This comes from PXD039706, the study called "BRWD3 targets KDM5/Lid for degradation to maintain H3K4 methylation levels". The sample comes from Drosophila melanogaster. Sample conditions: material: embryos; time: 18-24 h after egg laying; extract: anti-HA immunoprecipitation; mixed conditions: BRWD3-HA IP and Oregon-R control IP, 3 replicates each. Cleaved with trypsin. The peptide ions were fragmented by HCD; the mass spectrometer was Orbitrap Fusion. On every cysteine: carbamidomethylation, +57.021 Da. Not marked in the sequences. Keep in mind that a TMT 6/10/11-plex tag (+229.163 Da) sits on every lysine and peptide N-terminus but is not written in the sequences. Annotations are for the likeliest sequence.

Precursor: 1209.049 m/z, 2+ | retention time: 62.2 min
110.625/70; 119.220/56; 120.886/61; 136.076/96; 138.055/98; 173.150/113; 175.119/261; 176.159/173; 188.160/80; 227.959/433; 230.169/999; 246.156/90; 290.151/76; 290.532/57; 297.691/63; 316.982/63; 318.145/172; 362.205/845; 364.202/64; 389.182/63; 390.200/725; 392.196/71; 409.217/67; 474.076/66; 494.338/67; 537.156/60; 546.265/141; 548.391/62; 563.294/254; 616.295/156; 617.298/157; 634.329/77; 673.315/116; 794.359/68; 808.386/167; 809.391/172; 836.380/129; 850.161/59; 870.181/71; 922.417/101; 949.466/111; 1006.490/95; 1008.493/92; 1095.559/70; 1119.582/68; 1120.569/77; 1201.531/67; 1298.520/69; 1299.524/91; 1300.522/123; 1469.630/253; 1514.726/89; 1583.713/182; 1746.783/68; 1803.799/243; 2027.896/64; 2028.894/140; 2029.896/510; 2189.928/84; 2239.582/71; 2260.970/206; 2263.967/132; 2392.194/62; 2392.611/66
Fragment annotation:
immonium Y	136.076
y(1)	175.119
intact tag	230.169
y(2)	246.156
int. PGY	318.145
a(1)	362.205
int. APGY	389.182
b(1)	390.200
y(3)-NH3	392.196
y(3)	409.217
y(5)-NH3	546.265
y(5)	563.294
b(3)	616.295
y(6)-NH3	617.298
y(6)	634.329
b(4)	673.315
y(7)	794.359
a(5)	808.386
a(5) isotope	809.391
b(5)	836.380
y(8)	922.417
b(6)	949.466
b(7)	1006.490
b(8)	1119.582
y(11)	1298.520
y(11) isotope	1299.524
y(11) 2nd isotope	1300.522
y(18)	2027.896
y(18) isotope	2028.894
Candidates, best first:
#1 CPEGYLGLSCEQCAPGYAR [99%]
Calculated monoisotopic mass: 2416.0813 Da | Share of listed intensity explained: 58% | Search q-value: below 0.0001 | Precursor neutral mass: 2416.083 Da | Residues the ladder does not order: P2-E3, S9-E11, P15-G16